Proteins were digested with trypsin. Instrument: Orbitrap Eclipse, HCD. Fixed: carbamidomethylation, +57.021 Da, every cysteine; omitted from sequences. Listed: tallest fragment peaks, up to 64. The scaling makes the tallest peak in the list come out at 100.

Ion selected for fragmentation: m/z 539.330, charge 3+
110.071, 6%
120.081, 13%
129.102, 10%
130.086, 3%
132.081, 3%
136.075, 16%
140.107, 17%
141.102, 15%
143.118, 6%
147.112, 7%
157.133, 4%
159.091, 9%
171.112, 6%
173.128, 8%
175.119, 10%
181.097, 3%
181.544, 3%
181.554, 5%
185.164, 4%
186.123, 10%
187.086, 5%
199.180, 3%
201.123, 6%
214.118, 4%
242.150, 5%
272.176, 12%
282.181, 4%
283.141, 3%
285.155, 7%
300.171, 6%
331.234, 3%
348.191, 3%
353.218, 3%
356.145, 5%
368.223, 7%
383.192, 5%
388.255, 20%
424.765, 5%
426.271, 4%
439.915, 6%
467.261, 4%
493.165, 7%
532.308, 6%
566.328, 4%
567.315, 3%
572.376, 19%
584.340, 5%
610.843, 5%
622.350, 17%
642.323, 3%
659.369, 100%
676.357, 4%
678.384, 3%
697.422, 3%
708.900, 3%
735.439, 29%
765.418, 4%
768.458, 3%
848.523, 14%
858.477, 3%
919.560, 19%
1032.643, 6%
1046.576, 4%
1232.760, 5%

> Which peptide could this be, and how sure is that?
VANVSLLALYK[Propionyl]GK[Propionyl]K
P(correct): 90%

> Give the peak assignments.
ion	m/z
y5	735.439
y3	388.255
y4	572.376
y7	919.560
immonium Y	136.075
y6	848.523
y1-H2O	129.102
y5 2+	368.223
b3	285.155
y1	147.112
y8	1032.643
a2	143.118
ALYK[Propionyl] internal	532.308
b2	171.112
b6	584.340
y10	1232.760
y6 2+	424.765
K[Propionyl]GK[Propionyl] internal	426.271
b6-H2O	566.328
b8	768.458
y2	331.234
y1-NH3	130.086
b6-NH3	567.315
b7	697.422
ALY internal	348.191